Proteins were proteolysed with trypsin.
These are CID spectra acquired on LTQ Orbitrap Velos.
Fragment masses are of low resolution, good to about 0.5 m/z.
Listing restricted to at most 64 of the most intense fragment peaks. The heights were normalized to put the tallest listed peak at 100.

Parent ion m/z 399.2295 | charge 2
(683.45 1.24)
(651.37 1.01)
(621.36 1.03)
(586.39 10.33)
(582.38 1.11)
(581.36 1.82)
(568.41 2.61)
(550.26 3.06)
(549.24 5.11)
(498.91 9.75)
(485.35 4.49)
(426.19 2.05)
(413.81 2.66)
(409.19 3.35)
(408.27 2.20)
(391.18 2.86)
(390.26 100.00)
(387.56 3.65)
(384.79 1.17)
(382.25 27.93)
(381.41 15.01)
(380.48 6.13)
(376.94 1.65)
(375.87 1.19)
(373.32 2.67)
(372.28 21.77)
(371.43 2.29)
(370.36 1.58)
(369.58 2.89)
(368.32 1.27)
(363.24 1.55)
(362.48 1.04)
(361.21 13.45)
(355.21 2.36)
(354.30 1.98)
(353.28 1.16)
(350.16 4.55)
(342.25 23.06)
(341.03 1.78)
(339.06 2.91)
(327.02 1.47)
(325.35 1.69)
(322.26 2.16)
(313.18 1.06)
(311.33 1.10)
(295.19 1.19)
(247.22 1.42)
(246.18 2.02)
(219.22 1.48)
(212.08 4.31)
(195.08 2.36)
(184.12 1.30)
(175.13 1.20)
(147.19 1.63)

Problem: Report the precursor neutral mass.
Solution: Evaluating 2 × (m/z − 1.00728) gives 796.444 Da.

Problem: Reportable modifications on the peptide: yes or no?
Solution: Modifications to report: none.

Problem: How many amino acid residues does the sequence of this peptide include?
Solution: It has 7 residues.

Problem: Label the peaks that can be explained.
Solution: 372.28 (y3 +PQK), 485.35 (y4 +I), 586.39 (y5 +T), 342.25 (y6(2+) +P), 212.08 (b2 +NP), 426.19 (b4 +TI), 355.21 (y3-NH3), 568.41 (y5-H2O), 195.08 (b2-NH3), 408.27 (b4-H2O), 409.19 (b4-NH3), 390.26 (precursor-H2O(2+)), 373.32 (y3 isotope)

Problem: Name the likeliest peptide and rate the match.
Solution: NPTIPQK
Match probability: 99%